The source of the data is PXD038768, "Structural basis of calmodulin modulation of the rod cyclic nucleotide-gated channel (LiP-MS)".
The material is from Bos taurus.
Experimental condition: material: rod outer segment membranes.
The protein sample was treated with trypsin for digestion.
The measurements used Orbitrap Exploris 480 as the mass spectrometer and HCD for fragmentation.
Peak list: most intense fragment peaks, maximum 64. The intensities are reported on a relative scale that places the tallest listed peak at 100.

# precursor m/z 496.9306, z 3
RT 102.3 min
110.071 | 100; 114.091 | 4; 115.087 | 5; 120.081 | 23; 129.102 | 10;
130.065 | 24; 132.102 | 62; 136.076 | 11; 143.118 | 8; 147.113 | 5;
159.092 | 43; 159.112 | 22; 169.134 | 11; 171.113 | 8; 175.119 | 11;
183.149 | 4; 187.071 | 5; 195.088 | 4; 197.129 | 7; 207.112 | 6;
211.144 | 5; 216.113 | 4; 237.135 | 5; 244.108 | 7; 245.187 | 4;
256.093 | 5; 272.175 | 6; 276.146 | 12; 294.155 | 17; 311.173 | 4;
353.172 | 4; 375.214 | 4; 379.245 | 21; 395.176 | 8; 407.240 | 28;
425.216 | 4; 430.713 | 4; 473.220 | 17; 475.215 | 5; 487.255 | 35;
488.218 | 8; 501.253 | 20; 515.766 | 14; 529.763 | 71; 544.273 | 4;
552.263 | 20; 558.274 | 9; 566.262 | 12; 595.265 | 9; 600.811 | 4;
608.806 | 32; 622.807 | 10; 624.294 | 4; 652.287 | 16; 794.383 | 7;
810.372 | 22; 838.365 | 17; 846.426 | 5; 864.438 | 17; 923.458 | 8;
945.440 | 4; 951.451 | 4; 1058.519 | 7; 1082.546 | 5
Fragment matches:
132.102 → y1 +L
245.187 → y2 +I
1082.546 → y9
171.113 → b2 +LG
407.240 → b4 +VH
864.438 → b8
501.253 → b9++ +H
1058.519 → b10 +G
529.763 → b10++
622.807 → b11++ +W
114.091 → y1-H2O
846.426 → b8-H2O
143.118 → a2
379.245 → a4
183.149 → internal-PL-CO
195.088 → internal-HG
211.144 → internal-PL
216.113 → internal-GW-CO
237.135 → internal-VH
244.108 → internal-GW
294.155 → internal-GVH
595.265 → internal-PLSC(+57.02)H
652.287 → internal-PLSC(+57.02)HG
110.071 → imm H
159.092 → imm W
Peptide call: LGVHPLSC(+57.02)HGWIL - 0.99
Theoretical neutral mass: 1487.7707 Da
Precursor mass error: -0.5 ppm
Explained intensity: 54%
Cleavages seen: 7 of 12
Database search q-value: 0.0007
Precursor neutral mass: 1487.770 Da
Residues the ladder does not order: L1-G2, V3-H4, P5-C8